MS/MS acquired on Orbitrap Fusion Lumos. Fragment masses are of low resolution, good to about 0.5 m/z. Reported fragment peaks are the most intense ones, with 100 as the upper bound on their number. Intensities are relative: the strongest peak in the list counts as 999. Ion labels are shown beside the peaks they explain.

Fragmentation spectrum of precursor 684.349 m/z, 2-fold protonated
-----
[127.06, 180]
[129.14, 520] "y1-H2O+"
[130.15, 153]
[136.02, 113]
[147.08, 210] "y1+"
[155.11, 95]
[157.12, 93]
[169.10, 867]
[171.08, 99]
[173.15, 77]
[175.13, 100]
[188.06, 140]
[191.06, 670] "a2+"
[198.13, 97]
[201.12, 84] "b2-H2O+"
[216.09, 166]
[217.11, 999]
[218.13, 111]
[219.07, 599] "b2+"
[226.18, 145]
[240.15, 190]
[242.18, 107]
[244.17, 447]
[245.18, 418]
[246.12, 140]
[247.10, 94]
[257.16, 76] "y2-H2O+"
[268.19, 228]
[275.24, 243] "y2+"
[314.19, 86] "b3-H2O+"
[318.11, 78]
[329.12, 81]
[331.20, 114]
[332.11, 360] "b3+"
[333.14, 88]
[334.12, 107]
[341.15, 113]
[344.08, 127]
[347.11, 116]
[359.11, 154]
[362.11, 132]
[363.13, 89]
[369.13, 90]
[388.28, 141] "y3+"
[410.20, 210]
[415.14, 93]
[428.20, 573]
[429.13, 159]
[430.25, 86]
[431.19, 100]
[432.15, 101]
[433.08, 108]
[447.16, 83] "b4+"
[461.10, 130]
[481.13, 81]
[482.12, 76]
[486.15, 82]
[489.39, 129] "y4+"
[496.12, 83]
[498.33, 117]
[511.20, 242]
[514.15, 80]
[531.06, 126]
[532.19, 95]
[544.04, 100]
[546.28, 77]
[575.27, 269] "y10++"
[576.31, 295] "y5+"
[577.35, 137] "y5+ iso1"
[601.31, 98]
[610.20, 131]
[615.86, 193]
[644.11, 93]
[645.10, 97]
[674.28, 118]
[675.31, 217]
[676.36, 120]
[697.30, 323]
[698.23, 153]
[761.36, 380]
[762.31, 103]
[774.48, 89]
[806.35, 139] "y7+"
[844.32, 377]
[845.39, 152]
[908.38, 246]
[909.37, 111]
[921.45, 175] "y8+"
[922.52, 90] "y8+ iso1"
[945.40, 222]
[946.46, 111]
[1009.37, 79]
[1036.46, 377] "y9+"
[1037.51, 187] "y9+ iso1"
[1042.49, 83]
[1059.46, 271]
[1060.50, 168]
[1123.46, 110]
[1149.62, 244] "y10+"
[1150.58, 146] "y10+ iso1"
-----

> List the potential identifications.
M[+15.9949]ALDDMVSTLKK (confidence 99%)